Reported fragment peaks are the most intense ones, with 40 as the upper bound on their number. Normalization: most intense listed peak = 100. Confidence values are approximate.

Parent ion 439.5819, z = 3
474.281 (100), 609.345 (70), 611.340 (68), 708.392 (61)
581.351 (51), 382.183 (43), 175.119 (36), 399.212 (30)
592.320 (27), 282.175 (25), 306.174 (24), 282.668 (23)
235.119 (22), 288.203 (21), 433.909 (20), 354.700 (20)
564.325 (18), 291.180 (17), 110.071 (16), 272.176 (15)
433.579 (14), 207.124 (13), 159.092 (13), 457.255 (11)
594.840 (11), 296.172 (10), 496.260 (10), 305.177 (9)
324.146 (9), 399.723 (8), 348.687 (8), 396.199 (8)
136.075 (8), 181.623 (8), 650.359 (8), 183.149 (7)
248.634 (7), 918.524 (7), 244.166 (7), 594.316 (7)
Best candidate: QNRPIPHWIR
Certainty: firm, 99%
Modifications: none | Precursor mass error: -1.7 ppm | Intensity explained: 82% | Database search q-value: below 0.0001 | Observed mass: 1315.724 Da | Order not shown by the fragments: N2-R3
What each peak is: 110.071 is H immonium | 159.092 is W immonium | 175.119 is y1 | 207.124 is internal PH-CO | 235.119 is internal PH | 248.634 is b4^2 | 288.203 is y2 | 296.172 is b5-H2O^2 | 305.177 is b5^2 | 306.174 is y4^2 | 324.146 is internal HW | 354.700 is y5^2 | 382.183 is b3-NH3 | 399.212 is b3 | 433.579 is precursor-H2O^3 | 433.909 is precursor-NH3^3 | 457.255 is y3-NH3 | 474.281 is y3 | 496.260 is b4 | 581.351 is a5 | 592.320 is b5-NH3 | 594.316 is y4-NH3 | 594.840 is y9^2 | 609.345 is b5 | 611.340 is y4 | 708.392 is y5 | 918.524 is y7

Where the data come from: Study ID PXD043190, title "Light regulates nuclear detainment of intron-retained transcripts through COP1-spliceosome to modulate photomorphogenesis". Origin (species): Arabidopsis thaliana. The study asks how light and the E3 ligase COP1 control intron retention and nuclear detainment of intron-retained transcripts through the spliceosome during Arabidopsis seedling photomorphogenesis. For this proteomics part, tagged dominant cop1-6 suppressor proteins (DCS1–DCS6) were immunoprecipitated from overexpression lines, and co-purified proteins were identified to define the DCS interactomes and their links to the spliceosome. Recorded for this sample: genotype: DCS1 overexpression (YFP tag); treatment: immunoprecipitation bait DCS1 (YFP tag). Peptides were produced with trypsin as the protease. Instrument = Orbitrap Fusion; fragmentation = HCD.